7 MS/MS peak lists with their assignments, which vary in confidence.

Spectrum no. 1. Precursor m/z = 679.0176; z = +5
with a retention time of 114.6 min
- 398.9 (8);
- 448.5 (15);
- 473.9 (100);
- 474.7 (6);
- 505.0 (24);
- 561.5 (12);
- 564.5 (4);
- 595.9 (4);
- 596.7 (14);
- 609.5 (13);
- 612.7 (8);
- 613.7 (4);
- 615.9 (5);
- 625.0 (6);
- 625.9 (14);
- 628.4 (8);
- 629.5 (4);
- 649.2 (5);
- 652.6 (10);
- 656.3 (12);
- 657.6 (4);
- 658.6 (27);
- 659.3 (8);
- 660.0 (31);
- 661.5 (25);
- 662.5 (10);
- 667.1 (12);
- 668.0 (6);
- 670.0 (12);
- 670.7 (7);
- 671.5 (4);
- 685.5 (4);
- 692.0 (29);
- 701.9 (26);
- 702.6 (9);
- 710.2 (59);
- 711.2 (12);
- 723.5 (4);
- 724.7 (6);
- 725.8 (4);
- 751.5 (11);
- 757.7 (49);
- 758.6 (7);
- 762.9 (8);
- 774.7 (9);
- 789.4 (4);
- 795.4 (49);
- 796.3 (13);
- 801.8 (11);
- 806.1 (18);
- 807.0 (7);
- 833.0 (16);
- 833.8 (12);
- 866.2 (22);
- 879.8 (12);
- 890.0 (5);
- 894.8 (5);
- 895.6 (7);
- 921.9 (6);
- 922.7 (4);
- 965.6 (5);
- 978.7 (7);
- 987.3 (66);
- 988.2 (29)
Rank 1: [+229.1629]-SLPTPAVLLS[+79.9663]PTK[+229.1629]EPPPLLAK[+229.1629]PK[+229.1629] (highly likely, 90%)
Modifications: a TMT 6/10/11-plex tag on the N-terminus, phosphorylation on S10, a TMT 6/10/11-plex tag on K13, a TMT 6/10/11-plex tag on K21 and a TMT 6/10/11-plex tag on K23
Theoretical neutral mass: 3390.0478 Da
Stretches of unproven order: S1-T4, P5-A6, S10-K13, P16-K23
Explained peaks: b4 at 628.4 | b4 13C at 629.5 | y8(2+) at 661.5 | y9(2+) at 710.2 | y14(3+) at 757.7 | y10(2+) at 774.7 | y15(3+) at 795.4 | y16(3+) at 833.0 | y17(3+) at 866.2 | b7 at 895.6 | b14(2+) at 987.3

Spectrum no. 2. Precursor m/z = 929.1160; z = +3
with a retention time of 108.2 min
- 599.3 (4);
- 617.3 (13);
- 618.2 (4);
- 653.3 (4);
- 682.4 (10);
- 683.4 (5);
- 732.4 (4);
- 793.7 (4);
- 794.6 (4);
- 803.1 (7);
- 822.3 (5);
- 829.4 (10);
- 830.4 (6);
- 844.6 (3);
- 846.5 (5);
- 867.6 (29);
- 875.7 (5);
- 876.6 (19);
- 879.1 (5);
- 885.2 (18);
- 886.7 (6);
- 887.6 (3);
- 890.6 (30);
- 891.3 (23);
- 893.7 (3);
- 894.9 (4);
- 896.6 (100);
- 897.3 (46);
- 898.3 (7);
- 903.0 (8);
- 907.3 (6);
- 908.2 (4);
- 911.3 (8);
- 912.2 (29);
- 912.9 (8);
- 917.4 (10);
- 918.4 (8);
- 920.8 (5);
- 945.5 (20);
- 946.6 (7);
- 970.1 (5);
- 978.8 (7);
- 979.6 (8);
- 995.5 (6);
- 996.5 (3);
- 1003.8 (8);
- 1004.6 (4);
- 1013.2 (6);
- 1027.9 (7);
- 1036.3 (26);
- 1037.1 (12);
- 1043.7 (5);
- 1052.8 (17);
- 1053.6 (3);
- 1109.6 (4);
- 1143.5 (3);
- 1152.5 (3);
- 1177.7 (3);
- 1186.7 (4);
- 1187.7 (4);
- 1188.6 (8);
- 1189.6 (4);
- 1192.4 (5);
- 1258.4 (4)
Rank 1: [+229.1629]-SGSSSPDS[+79.9663]EITELK[+229.1629]FPSINHD (about even, 40%); else [+229.1629]-SGSSS[+79.9663]PDSEITELK[+229.1629]FPSINHD (less likely, 20%); else none of these (about even, 40%)
Explained peaks for the first candidate: b5-H2O at 617.3 | b5-H2O 13C at 618.2 | y6 at 682.4 | y6 13C at 683.4 | b6 at 732.4 | y7 at 829.4 | y7 13C at 830.4 | prec-H3PO4(3+) at 896.6 | b15-H3PO4(2+) at 1003.8 | b15(2+) at 1052.8 | b9 at 1143.5 | y8 at 1186.7

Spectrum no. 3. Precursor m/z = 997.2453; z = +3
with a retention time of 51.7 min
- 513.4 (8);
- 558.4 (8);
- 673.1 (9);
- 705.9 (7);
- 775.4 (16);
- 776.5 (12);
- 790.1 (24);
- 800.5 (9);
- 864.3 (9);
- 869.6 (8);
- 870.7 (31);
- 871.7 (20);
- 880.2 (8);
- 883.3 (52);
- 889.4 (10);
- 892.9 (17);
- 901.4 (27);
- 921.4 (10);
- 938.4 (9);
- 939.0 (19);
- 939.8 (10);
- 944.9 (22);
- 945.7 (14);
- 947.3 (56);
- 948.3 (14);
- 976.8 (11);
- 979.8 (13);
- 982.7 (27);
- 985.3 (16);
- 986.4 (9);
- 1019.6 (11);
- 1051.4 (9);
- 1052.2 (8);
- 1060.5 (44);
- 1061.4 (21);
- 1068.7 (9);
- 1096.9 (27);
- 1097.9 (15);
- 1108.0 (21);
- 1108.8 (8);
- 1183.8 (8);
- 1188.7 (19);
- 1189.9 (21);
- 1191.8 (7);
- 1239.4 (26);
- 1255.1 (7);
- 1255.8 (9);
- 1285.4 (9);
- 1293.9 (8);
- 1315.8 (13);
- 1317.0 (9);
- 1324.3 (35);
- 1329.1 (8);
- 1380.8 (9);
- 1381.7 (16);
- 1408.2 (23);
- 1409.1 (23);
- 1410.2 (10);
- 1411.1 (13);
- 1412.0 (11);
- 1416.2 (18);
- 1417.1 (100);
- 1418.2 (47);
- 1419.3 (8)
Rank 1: [+229.1629]-LGIK[+229.1629]PESVQPHRPTTNPNTSK[+229.1629] picked at isotope +1 (more likely than not, 80%); else [+229.1629]-LGIK[+229.1629]PESVQ[+0.9840]PHRPTTNPNTSK[+229.1629] (less likely, 5%); else none of these (less likely, 15%)
Explained peaks for the first candidate: b3 at 513.4 | y10(2+) at 673.1 | b9(2+) at 705.9 | y5 at 775.4 | y12(2+) at 790.1 | b4 at 870.7 | b4 13C at 871.7 | y20(3+) at 883.3 | y6 at 889.4 | b12(2+) at 901.4 | y15(2+) at 947.3 | y17(2+) at 1060.5 | b6 at 1096.9 | b6 13C at 1097.9 | b16(2+) at 1108.0 | b7 at 1183.8 | y9 at 1188.7 | b9 at 1411.1 | b9 13C at 1412.0

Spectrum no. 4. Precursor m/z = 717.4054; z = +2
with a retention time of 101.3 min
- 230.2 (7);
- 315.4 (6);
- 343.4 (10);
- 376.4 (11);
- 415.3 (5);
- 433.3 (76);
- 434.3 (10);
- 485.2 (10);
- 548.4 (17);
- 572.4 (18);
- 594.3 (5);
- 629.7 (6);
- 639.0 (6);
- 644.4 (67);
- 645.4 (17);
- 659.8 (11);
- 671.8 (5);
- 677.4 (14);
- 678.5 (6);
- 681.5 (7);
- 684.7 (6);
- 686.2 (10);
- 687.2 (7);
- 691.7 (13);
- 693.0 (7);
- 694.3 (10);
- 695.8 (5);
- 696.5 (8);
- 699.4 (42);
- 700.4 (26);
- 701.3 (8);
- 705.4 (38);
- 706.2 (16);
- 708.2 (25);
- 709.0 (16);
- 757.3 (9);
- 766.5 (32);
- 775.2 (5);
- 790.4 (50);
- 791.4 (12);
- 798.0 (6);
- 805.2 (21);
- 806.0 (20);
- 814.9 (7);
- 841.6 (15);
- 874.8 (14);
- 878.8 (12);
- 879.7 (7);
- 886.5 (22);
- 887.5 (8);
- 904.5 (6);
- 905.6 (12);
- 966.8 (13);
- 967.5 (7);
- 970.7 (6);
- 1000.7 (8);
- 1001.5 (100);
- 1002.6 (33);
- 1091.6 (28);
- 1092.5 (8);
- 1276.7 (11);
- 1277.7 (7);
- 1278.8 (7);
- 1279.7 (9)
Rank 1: [+229.1629]-LWDLEN[+0.9840]GK[+229.1629] (almost certain, 99%)
Modifications: a TMT 6/10/11-plex tag on the N-terminus, deamidation on N6 and a TMT 6/10/11-plex tag on K8
Theoretical neutral mass: 1432.7968 Da
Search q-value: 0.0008
Stretches of unproven order: none
Explained peaks: a1 at 315.4 | b1 at 343.4 | y1 at 376.4 | y2-H2O at 415.3 | y2 at 433.3 | y2 13C at 434.3 | y3 at 548.4 | b3 at 644.4 | b3 13C at 645.4 | y4 at 677.4 | y4 13C at 678.5 | b4 at 757.3 | y5 at 790.4 | y5 13C at 791.4 | b5 at 886.5 | b5 13C at 887.5 | y6 at 905.6 | b6 at 1001.5 | b6 13C at 1002.6 | y7 at 1091.6 | y7 13C at 1092.5

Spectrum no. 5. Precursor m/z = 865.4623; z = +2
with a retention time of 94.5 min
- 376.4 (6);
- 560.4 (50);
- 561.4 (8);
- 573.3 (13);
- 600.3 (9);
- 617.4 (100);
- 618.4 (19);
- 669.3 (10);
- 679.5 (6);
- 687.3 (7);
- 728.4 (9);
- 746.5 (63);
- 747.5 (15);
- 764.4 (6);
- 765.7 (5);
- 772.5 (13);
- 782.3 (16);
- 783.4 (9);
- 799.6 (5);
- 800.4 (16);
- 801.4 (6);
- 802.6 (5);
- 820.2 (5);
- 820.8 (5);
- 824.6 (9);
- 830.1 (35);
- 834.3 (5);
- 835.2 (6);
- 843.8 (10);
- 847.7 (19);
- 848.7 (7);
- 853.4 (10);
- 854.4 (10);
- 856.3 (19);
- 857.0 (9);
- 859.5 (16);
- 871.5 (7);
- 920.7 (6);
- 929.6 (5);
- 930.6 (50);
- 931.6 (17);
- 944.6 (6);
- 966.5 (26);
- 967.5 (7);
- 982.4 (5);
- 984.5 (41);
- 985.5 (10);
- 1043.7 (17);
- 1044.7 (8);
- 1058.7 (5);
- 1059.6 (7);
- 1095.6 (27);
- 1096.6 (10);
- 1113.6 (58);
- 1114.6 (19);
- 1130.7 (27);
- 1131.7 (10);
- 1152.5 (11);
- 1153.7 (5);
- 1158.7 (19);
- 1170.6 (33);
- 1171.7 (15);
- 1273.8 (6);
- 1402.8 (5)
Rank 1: DAGEGGLSLAIEGPSK[+229.1629] (almost certain, 99%)
Modifications: a TMT 6/10/11-plex tag on K16
Theoretical neutral mass: 1728.9097 Da
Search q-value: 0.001
Stretches of unproven order: D1-A2, G3-E4, G5-L7, P14-S15
Explained peaks: y1 at 376.4 | y3 at 560.4 | y3 13C at 561.4 | b7 at 600.3 | y4 at 617.4 | y4 13C at 618.4 | b8-H2O at 669.3 | y12(2+) at 679.5 | b8 at 687.3 | y5-H2O at 728.4 | y5 at 746.5 | y5 13C at 747.5 | y14(2+) at 772.5 | b9 at 800.4 | b9 13C at 801.4 | b10-H2O at 853.4 | prec-H2O(2+) at 856.3 | y6 at 859.5 | b10 at 871.5 | y7 at 930.6 | y7 13C at 931.6 | b11-H2O at 966.5 | b11-H2O 13C at 967.5 | b11 at 984.5 | b11 13C at 985.5 | y8 at 1043.7 | y8 13C at 1044.7 | b12-H2O at 1095.6 | b12-H2O 13C at 1096.6 | b12 at 1113.6 | b12 13C at 1114.6 | y9 at 1130.7 | y9 13C at 1131.7 | b13-H2O at 1152.5 | b13-H2O 13C at 1153.7 | b13 at 1170.6 | b13 13C at 1171.7

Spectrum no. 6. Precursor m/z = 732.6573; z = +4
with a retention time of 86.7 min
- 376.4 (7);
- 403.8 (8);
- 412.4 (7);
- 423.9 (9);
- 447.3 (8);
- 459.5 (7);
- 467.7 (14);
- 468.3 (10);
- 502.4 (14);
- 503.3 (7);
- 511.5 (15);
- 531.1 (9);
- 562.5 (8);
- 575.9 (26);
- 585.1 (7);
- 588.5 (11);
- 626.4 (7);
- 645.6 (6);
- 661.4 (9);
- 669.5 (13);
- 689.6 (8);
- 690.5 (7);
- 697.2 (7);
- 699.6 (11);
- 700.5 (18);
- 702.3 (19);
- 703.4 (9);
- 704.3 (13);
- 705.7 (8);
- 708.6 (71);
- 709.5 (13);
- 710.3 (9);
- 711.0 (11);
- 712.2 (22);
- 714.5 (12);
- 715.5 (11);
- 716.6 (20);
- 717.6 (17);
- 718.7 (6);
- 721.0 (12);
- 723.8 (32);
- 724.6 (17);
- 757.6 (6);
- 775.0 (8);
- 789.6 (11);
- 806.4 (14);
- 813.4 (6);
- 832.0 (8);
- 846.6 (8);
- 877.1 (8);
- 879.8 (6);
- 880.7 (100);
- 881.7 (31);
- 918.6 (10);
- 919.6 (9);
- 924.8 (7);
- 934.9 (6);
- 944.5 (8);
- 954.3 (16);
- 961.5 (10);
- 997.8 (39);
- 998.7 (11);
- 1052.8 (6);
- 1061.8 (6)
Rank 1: [+229.1629]-ILVNHQSFPNEEN[+0.9840]DVDK[+229.1629]IK[+229.1629] (highly likely, 90%)
Modifications: a TMT 6/10/11-plex tag on the N-terminus, deamidation on N13, a TMT 6/10/11-plex tag on K17 and a TMT 6/10/11-plex tag on K19
Theoretical neutral mass: 2926.6009 Da
Stretches of unproven order: I1-N4, E11-N13, K17-I18
Explained peaks: y1 at 376.4 | b5(2+) at 403.8 | y3(2+) at 423.9 | y5(2+) at 531.1 | b8(2+) at 585.1 | y6(2+) at 588.5 | b4 at 669.5 | y9(2+) at 775.0 | b5 at 806.4 | y10(2+) at 832.0 | y3 at 846.6 | b13(2+) at 877.1 | y11(2+) at 880.7 | y12(2+) at 954.3 | y4 at 961.5 | y13(2+) at 997.8 | y14(2+) at 1061.8

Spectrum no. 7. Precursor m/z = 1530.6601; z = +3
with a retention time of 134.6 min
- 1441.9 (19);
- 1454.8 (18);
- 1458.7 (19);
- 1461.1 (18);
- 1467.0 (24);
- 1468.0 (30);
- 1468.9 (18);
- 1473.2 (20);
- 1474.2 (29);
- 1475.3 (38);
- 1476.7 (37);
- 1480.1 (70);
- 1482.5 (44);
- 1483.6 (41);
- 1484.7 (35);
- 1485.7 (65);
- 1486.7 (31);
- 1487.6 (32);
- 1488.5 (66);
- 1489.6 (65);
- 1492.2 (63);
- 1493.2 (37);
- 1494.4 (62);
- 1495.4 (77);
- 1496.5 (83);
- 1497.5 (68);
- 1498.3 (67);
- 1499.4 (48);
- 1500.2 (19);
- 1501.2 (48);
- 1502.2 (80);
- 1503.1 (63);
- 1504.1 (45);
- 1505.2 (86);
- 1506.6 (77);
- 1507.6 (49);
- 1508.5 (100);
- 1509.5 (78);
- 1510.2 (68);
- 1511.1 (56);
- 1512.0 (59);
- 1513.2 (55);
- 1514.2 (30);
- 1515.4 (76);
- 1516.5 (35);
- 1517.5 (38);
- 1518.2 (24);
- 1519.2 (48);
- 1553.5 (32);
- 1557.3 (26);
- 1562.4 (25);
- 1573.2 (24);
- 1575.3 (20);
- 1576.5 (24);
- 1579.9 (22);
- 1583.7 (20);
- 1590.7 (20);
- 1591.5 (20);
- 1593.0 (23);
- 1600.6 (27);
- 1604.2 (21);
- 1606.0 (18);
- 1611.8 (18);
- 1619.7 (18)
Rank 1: [+229.1629]-SC[+57.0215]EDIDEC[+57.0215]SENM[+15.9949]C[+57.0215]AQLC[+57.0215]VNYPGGYTC[+57.0215]YC[+57.0215]DGK[+229.1629]K[+229.1629] picked at isotope +3 (about even, 60%); else none of these (about even, 40%)
Explained peaks: nothing assigned

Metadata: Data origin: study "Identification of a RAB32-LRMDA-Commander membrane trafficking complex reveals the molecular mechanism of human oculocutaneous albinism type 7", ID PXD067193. The sample under study is from Homo sapiens. The proteins were cleaved with trypsin. The fragments were produced by CID. Fragment tolerance: 0.5 m/z.